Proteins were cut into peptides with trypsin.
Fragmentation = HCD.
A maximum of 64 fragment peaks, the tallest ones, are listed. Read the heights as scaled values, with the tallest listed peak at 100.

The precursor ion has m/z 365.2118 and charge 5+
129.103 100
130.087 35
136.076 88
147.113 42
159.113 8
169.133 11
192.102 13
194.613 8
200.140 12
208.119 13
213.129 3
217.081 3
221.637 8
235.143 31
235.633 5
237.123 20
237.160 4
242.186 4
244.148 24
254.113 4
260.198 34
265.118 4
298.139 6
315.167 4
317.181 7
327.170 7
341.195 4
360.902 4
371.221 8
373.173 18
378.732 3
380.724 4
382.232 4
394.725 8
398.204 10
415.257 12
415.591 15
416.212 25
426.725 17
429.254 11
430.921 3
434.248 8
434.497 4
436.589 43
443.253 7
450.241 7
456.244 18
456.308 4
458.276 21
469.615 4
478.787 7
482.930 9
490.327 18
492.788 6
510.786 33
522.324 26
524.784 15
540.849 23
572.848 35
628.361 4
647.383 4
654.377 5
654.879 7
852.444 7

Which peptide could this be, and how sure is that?
AKDTVYTKGRVM[+15.9949]PVLK [99%]

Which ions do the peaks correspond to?
129.103 [y1-H2O] | 130.087 [y1-NH3] | 136.076 [imm(Y)] | 147.113 [y1] | 200.140 [b2] | 217.081 [int DT] | 237.123 [int YT-CO] | 242.186 [y2-H2O] | 260.198 [y2] | 265.118 [int YT] | 298.139 [b3-NH3] | 315.167 [b3] | 382.232 [y10(3+)] | 398.204 [b4-H2O] | 416.212 [b4] | 436.589 [y11(3+)] | 456.244 [b12(3+)] | 458.276 [y8(2+)] | 469.615 [y12(3+)] | 490.327 [y9-CH4SO(2+)] | 522.324 [y9(2+)] | 540.849 [y10-CH4SO(2+)] | 572.848 [y10(2+)] | 654.377 [y11(2+)] | 654.879 [y11(2+) isotope]

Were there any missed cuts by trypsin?
No cut occurred after K2, K8 and R10, so the count is 3.

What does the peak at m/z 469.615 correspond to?
At m/z 469.615 the ion is y12(3+), which denotes the last 12 residues (VYTKGRVMPVLK), charge 3+.

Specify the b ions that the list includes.
b2, b3, b4 and b12.

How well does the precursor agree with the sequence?
The calculated m/z is 365.2109, so the error is +2.4 ppm.